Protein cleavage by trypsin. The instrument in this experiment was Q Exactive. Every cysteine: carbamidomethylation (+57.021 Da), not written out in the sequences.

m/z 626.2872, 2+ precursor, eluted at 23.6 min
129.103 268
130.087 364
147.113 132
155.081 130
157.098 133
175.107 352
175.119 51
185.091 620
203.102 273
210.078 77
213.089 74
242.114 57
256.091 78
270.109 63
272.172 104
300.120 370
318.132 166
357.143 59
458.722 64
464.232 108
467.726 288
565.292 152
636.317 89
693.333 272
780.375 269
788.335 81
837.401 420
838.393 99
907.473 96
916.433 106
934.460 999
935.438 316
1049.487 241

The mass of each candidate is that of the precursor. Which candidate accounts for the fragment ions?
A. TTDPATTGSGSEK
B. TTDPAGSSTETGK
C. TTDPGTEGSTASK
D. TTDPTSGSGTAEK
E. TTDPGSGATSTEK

E. b and y ion matches: 7 for A, 7 for B, 8 for C, 7 for D and 13 for E.

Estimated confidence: 0.99
Marked peaks:
- 129.103: y1-H2O
- 130.087: y1-NH3
- 147.113: y1
- 155.081: int. PG
- 175.107: a2
- 185.091: b2-H2O
- 203.102: b2
- 213.089: int. DP
- 242.114: int. PGS
- 270.109: int. DPG
- 300.120: b3-H2O
- 318.132: b3
- 357.143: int. DPGS
- 458.722: y10-H2O++
- 464.232: y4
- 467.726: y10++
- 565.292: y5
- 636.317: y6
- 693.333: y7
- 780.375: y8
- 788.335: b9
- 837.401: y9
- 916.433: y10-H2O
- 934.460: y10
- 1049.487: y11